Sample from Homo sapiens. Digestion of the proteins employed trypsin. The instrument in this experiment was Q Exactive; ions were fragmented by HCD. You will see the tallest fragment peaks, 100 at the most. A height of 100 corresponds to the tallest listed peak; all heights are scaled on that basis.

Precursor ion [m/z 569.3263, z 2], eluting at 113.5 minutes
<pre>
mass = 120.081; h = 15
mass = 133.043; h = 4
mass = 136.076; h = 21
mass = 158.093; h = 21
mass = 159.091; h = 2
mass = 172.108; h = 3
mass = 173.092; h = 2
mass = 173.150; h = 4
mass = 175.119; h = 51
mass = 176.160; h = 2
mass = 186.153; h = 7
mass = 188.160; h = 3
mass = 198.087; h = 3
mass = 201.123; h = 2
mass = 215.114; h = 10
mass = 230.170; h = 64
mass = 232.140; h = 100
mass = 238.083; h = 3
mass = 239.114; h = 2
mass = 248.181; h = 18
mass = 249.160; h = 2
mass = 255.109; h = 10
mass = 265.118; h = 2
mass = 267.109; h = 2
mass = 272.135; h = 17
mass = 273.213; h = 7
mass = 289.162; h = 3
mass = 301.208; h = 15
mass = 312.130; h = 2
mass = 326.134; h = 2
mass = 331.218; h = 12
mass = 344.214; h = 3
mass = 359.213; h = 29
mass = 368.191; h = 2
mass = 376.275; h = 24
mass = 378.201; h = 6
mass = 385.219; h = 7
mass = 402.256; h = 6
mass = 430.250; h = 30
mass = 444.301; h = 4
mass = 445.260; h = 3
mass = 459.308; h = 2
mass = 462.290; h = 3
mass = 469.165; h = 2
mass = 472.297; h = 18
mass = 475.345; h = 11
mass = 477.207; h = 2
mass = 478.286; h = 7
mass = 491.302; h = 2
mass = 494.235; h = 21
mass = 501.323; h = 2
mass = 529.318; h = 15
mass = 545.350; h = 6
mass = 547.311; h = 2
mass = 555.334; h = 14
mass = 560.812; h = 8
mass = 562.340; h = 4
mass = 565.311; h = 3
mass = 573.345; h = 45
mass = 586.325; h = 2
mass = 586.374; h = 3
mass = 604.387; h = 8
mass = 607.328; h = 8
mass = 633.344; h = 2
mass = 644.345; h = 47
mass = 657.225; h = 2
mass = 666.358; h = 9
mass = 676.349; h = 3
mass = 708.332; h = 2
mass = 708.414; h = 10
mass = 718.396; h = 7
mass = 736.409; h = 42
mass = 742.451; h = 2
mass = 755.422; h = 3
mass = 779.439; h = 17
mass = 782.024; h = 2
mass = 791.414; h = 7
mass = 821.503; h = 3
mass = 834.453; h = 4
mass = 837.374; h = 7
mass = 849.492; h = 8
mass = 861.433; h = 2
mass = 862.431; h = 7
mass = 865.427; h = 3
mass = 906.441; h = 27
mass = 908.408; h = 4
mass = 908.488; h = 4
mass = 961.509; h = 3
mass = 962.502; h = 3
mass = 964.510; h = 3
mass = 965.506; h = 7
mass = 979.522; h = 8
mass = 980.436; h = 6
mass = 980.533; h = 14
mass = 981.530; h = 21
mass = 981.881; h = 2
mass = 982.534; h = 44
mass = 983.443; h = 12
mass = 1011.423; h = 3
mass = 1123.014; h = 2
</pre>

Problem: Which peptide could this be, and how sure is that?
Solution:
#1 [TMT6plex]-EITYINR, 99%

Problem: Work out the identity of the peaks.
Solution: 230.170: intact tag, 175.119: y1, 573.345: b3, 736.409: b4, 359.213: b1, 136.076: imm Y, 158.093: y1-NH3, 472.297: b2, 272.135: y2-NH3, 779.439: y6, 555.334: b3-H2O, 331.218: a1, 708.414: a4, 666.358: y5, 849.492: b5, 560.812: p-NH3++, 385.219: y3-NH3, 718.396: b4-H2O, 545.350: a3, 378.201: int. ITY, 444.301: a2, 289.162: y2, 565.311: y4, 821.503: a5

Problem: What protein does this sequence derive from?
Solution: Secreted frizzled-related protein 2 (SFRP2, Q96HF1), residues 202 to 208.

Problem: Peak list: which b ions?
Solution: b1, b2, b3, b4 and b5.

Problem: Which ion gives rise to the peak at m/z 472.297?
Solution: The signal at m/z 472.297 corresponds to b2, namely the first 2 residues (EI), charge 1+.